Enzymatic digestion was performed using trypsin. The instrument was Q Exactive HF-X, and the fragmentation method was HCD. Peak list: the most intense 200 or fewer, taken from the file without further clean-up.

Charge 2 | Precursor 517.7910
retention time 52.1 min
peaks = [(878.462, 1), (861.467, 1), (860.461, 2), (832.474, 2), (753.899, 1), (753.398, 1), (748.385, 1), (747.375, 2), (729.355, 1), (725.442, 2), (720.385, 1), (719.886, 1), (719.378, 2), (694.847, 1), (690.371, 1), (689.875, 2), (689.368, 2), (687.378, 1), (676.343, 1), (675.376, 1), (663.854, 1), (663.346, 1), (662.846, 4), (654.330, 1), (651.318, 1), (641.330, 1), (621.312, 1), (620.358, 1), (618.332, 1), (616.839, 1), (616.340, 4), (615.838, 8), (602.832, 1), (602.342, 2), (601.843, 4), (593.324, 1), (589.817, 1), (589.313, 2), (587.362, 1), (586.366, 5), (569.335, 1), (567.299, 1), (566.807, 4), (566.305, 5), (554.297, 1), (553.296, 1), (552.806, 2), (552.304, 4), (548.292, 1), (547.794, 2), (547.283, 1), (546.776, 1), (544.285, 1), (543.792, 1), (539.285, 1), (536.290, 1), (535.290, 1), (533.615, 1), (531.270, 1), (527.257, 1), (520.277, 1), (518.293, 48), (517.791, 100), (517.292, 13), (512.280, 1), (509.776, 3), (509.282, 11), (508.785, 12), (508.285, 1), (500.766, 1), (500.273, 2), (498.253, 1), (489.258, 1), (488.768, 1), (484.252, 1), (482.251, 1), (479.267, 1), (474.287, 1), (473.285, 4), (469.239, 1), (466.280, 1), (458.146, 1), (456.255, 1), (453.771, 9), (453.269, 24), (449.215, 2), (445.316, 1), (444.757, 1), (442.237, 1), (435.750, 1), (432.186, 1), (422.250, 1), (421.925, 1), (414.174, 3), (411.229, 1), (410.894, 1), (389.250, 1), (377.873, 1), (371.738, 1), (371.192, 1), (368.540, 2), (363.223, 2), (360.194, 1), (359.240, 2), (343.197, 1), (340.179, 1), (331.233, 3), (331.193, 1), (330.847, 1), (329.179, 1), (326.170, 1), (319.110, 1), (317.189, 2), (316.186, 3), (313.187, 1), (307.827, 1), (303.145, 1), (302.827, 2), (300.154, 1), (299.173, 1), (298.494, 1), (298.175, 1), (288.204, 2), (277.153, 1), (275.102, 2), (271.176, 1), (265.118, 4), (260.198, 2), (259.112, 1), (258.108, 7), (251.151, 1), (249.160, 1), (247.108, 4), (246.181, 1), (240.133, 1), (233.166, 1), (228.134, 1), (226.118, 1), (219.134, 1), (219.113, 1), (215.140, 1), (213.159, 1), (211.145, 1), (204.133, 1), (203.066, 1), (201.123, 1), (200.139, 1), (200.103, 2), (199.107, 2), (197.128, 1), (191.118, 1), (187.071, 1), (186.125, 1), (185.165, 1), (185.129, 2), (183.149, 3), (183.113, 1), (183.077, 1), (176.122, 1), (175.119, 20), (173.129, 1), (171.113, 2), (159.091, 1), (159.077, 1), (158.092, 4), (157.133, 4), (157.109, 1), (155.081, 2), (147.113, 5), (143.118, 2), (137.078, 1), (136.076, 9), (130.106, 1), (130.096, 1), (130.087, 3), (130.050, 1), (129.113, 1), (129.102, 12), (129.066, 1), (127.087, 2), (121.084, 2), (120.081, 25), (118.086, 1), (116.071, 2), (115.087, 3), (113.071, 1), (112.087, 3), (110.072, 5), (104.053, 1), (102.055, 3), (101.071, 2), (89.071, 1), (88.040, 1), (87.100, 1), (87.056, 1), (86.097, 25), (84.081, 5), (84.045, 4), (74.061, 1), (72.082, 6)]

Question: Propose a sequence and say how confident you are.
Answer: EGRVFSALR (prob. 99%)

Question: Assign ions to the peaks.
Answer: 175.119 [y1] | 288.204 [y2] | 359.240 [y3] | 453.269 [y8²⁺] | 187.071 [b2] | 442.237 [b4] | 589.313 [b5] | 676.343 [b6] | 747.375 [b7] | 860.461 [b8] | 157.109 [y1-H2O] | 158.092 [y1-NH3] | 271.176 [y2-NH3] | 675.376 [y6-NH3] | 444.757 [y8-NH3²⁺] | 102.055 [a1] | 159.077 [a2] | 719.378 [a7] | 508.785 [prec-H2O²⁺] | 517.791 [prec²⁺] | 157.133 [int(AL-CO)] | 185.129 [int(AL)] | 72.082 [immonium V] | 84.045 [immonium E-H2O] | 86.097 [immonium L/I] | 112.087 [immonium R-NH3] | 120.081 [immonium F] | 129.113 [immonium R] | 87.100 [immonium L/I iso1] | 121.084 [immonium F iso1] | 176.122 [y1 iso1] | 453.771 [y8²⁺ iso1] | 509.282 [prec-H2O²⁺ iso1] | 518.293 [prec²⁺ iso1] | 720.385 [a7 iso1] | 861.467 [b8 iso1]

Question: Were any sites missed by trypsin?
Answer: missed=1; after R3.

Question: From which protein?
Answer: Cytohesin 2 (Cyth2, A0A1B0GQW2), residues 6 to 14.

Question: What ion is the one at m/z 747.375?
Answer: The peak at m/z 747.375 is b7: the first 7 residues (EGRVFSA), charge 1+.